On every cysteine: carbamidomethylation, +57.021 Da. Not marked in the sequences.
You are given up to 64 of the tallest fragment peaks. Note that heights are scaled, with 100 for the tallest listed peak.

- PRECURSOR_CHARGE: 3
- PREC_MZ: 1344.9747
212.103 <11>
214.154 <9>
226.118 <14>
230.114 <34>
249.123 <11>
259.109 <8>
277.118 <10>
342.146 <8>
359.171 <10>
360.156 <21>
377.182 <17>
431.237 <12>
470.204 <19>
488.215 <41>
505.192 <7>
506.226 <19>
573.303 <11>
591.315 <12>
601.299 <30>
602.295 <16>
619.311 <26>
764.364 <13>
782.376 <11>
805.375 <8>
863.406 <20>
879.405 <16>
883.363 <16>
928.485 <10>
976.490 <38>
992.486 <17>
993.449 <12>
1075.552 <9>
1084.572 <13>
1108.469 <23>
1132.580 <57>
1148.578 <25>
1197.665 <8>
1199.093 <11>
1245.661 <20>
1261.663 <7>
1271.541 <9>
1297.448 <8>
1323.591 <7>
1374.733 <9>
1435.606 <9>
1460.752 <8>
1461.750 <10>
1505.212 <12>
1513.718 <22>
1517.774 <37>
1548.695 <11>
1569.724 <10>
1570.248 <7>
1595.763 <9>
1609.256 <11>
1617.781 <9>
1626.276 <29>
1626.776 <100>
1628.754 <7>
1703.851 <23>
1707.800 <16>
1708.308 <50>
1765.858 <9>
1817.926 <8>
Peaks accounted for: no ion series assigned
Interpretation: no confident match
Neutral mass: 4031.902 Da

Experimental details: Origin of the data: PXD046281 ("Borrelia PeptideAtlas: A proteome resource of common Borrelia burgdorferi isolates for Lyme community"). Sample species: Borreliella burgdorferi. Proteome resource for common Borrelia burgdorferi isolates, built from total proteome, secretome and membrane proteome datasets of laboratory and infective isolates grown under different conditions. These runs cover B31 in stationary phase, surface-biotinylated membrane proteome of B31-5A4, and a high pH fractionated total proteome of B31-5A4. Sample conditions: run type: fraction series; strain: B31-5A4; extract: total proteome, high pH reversed-phase fractionation; fraction: fraction 8.